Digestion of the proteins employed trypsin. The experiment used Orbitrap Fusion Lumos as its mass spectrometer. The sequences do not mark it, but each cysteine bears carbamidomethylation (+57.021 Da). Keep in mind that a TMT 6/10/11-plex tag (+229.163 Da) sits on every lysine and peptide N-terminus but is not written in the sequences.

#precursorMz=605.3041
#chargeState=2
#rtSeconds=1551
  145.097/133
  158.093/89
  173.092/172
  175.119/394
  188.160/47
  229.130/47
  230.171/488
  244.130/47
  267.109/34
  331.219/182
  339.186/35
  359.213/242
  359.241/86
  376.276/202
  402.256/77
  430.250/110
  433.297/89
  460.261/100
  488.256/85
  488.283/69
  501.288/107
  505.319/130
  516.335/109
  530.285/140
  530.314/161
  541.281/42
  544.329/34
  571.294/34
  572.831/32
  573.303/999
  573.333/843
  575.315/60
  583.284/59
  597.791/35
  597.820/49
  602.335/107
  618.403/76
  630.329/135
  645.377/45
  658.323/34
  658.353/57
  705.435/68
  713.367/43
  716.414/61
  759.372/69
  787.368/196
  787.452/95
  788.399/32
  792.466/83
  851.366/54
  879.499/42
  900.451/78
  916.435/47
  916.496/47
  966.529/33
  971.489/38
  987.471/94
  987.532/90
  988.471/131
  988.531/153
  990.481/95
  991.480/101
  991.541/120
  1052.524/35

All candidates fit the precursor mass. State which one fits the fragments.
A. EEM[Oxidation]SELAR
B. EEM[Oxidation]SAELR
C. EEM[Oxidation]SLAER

EEM[Oxidation]SELAR, labeled A.

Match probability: 99%
What each peak is: 158.09 -> y1-NH3; 175.12 -> y1; 229.13 -> y2-NH3; 230.17 -> whole tag; 331.22 -> a1; 359.21 -> b1; 359.24 -> y3; 460.26 -> a2; 488.26 -> b2; 488.28 -> y4; 571.29 -> b3-CH4SO; 573.30 -> precursor-CH4SO++; 575.32 -> y5; 658.32 -> b4-CH4SO; 658.35 -> y6-CH4SO; 787.37 -> b5-CH4SO; 851.37 -> b5; 900.45 -> b6-CH4SO; 971.49 -> b7-CH4SO